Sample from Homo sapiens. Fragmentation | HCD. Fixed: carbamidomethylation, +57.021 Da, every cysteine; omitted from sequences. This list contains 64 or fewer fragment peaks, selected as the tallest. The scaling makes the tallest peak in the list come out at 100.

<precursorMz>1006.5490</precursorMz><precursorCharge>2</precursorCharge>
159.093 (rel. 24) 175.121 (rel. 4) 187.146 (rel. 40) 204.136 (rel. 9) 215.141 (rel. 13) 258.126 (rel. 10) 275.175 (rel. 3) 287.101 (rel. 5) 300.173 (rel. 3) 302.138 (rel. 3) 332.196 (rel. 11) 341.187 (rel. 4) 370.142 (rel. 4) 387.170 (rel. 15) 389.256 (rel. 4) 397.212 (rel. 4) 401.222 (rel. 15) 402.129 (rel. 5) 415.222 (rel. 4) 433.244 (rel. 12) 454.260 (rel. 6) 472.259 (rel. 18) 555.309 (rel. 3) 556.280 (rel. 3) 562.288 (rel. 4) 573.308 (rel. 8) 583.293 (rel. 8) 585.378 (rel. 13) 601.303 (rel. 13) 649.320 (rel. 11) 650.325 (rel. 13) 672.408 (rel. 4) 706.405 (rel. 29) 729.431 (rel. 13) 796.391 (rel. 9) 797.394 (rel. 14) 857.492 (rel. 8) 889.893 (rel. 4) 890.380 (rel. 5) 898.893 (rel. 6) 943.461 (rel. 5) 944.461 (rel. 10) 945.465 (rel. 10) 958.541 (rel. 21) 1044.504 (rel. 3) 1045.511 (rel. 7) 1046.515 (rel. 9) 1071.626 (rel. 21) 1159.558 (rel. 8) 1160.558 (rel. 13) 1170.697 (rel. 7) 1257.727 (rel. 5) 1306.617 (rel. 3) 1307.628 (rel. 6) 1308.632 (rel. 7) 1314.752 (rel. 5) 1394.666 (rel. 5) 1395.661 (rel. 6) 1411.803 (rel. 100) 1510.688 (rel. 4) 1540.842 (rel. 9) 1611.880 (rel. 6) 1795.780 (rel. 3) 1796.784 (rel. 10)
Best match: TLWAEPGSVITQGSPVTLR [secure, 99%]
Elemental formula: C90H146N24O28
Theoretical neutral mass: 2011.0738 Da
Precursor mass error: +4.8 ppm
Bond coverage: 15 of 18
Precursor neutral mass: 2011.083 Da
Order taken from the database: T1-L2, P15-V16, T17-L18
Ions assigned:
159.093 (rel. 24) [imm(W)] 175.121 (rel. 4) [y1] 187.146 (rel. 40) [a2] 204.136 (rel. 9) [?] 215.141 (rel. 13) [b2] 258.126 (rel. 10) [int WA] 275.175 (rel. 3) [?] 287.101 (rel. 5) [?] 300.173 (rel. 3) [int LW] 302.138 (rel. 3) [?] 332.196 (rel. 11) [?] 341.187 (rel. 4) [int PGSV] 370.142 (rel. 4) [?] 387.170 (rel. 15) [int WAE] 389.256 (rel. 4) [y3] 397.212 (rel. 4) [?] 401.222 (rel. 15) [b3] 402.129 (rel. 5) [?] 415.222 (rel. 4) [?] 433.244 (rel. 12) [?] 454.260 (rel. 6) [?] 472.259 (rel. 18) [b4] 555.309 (rel. 3) [?] 556.280 (rel. 3) [?] 562.288 (rel. 4) [?] 573.308 (rel. 8) [a5] 583.293 (rel. 8) [b5-H2O] 585.378 (rel. 13) [y5] 601.303 (rel. 13) [b5] 649.320 (rel. 11) [?] 650.325 (rel. 13) [?] 672.408 (rel. 4) [y6] 706.405 (rel. 29) [y14^2] 729.431 (rel. 13) [y7] 796.391 (rel. 9) [?] 797.394 (rel. 14) [?] 857.492 (rel. 8) [y8] 889.893 (rel. 4) [?] 890.380 (rel. 5) [?] 898.893 (rel. 6) [?] 943.461 (rel. 5) [?] 944.461 (rel. 10) [?] 945.465 (rel. 10) [?] 958.541 (rel. 21) [y9] 1044.504 (rel. 3) [?] 1045.511 (rel. 7) [?] 1046.515 (rel. 9) [?] 1071.626 (rel. 21) [y10] 1159.558 (rel. 8) [?] 1160.558 (rel. 13) [?] 1170.697 (rel. 7) [y11] 1257.727 (rel. 5) [y12] 1306.617 (rel. 3) [?] 1307.628 (rel. 6) [?] 1308.632 (rel. 7) [?] 1314.752 (rel. 5) [y13] 1394.666 (rel. 5) [?] 1395.661 (rel. 6) [?] 1411.803 (rel. 100) [y14] 1510.688 (rel. 4) [?] 1540.842 (rel. 9) [y15] 1611.880 (rel. 6) [y16] 1795.780 (rel. 3) [?] 1796.784 (rel. 10) [?]